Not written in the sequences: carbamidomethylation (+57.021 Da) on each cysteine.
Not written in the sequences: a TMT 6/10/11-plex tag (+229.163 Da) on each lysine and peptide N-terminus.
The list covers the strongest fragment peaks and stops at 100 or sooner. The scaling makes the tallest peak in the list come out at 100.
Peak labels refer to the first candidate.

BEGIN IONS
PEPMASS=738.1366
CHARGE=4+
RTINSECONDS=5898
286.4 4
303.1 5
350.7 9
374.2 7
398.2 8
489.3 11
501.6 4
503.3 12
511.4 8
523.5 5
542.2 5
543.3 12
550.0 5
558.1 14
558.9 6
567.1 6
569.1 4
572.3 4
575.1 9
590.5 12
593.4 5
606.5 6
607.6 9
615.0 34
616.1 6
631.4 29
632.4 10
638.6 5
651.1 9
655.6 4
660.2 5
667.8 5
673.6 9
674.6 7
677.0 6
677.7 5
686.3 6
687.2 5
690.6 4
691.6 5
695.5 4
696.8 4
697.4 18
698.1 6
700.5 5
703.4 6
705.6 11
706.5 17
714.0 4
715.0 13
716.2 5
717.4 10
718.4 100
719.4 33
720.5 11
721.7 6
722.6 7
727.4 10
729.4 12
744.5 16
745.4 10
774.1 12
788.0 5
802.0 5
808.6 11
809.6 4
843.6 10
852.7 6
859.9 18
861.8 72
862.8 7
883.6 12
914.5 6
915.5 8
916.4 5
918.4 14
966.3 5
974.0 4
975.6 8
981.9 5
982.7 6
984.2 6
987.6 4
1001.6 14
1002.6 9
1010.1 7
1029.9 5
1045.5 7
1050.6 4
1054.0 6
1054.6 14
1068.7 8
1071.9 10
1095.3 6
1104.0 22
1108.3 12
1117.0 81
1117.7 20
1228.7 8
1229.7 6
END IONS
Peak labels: y3+ = 374.2, y4+ = 503.3, y5+ = 631.4, y6+ = 744.5, y7+ = 843.6, y8+ = 914.5, y9+ = 1001.6, y16++ = 861.8, y17++ = 918.4, y21++ = 1117.0, b3+ = 489.3, b4+ = 590.5, b5+ = 718.4, b8+ = 987.6, b10+ = 1228.7, b10++ = 615.0, b20++ = 1104.0, y6-NH3+ or b12++ = 727.4, y5+ M+1 = 632.4, b5+ M+1 = 719.4, y9+ M+1 = 1002.6, b10+ M+1 = 1229.7
Rank 1: TGTTQPN(deam)GQIPQATHSVSAVLQEAQR
Probability: 0.90
Close rivals: none found
PTMs: deamidation on N7; Precursor mass error: +0.6 ppm; Intensity explained: 47%; Backbone bonds with an ion: 13 of 25; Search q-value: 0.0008; Source protein: Amyloid beta A4 precursor protein-binding family B member 1-interacting protein (APBB1IP, Q7Z5R6); Species: Homo sapiens; Residues the ladder does not order: T1-T3, P6-G8, P11-V17, A24-R26

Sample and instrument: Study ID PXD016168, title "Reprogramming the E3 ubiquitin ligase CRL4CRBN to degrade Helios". Taxonomy: Homo sapiens. Conditions of this sample: run type: fraction series; strain: Jurkat; material: cells; health: T-cell acute lymphoblastic leukemia cell line; time: 4 hours; tmt channels: vehicle (DMSO) x3, ALV1 1 µM, ALV2 1 µM; fraction: 16. The digesting enzyme was trypsin. The measurements used Orbitrap Fusion Lumos as the mass spectrometer and CID for fragmentation. The fragment scans are low resolution (about ±0.5 m/z).